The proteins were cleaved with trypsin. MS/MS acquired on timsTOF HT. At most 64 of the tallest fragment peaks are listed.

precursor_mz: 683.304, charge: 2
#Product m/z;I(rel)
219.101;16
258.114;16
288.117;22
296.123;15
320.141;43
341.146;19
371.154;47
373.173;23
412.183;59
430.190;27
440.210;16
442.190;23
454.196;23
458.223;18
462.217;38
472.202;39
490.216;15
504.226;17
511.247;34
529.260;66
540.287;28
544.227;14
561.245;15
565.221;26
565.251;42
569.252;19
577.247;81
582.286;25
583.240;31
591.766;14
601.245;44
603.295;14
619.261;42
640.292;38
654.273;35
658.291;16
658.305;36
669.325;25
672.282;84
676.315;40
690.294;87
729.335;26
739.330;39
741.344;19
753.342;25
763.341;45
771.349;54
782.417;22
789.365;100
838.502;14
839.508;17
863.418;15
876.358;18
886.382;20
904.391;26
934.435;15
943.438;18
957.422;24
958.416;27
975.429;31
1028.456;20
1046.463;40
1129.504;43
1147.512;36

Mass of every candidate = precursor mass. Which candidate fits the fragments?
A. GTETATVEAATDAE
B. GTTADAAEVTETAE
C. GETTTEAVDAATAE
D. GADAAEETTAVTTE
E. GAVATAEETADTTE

Choice C, GETTTEAVDAATAE.

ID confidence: 0.99
Assigned peaks: 219.101 = y2, 288.117 = b3, 320.141 = y3, 371.154 = b4-H2O, 373.173 = y4-H2O, 462.217 = y5, 472.202 = b5-H2O, 490.216 = b5, 577.247 = y6, 601.245 = b6-H2O, 619.261 = b6, 658.305 = y7-H2O, 672.282 = b7-H2O, 676.315 = y7, 690.294 = b7, 729.335 = y8-H2O, 771.349 = b8-H2O, 789.365 = b8, 886.382 = b9-H2O, 904.391 = b9, 957.422 = b10-H2O, 975.429 = b10, 1028.456 = b11-H2O, 1046.463 = b11, 1129.504 = b12-H2O, 1147.512 = b12